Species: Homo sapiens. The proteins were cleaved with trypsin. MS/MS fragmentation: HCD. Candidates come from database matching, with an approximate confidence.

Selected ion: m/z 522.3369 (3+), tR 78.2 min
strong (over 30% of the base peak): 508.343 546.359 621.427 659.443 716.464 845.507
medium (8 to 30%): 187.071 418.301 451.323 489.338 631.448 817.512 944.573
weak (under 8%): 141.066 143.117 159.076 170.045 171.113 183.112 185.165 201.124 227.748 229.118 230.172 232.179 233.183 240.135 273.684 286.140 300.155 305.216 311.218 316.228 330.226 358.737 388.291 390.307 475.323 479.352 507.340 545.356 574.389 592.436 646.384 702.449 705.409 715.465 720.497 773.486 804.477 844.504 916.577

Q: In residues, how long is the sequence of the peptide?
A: Number of residues: 10.

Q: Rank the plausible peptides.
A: [+304.2071]-LAGIGEVLGK[+304.2071]
Match confidence: 99%

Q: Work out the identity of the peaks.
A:
451.323,y1
508.343,y2
621.427,y3
311.218,y3^2
720.497,y4
418.301,b1
489.338,b2
546.359,b3
659.443,b4
716.464,b5
845.507,b6
944.573,b7
390.307,a1
631.448,a4
817.512,a6
916.577,a7
143.117,GI-28 internal
159.076,GE-28 internal
171.113,GI internal
187.071,GE internal
201.124,EV-28 internal
229.118,EV internal
286.140,GEV internal
300.155,IGE internal
305.216,tag ion

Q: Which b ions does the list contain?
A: b1, b2, b3, b4, b5, b6 and b7.

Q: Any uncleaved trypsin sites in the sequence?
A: None.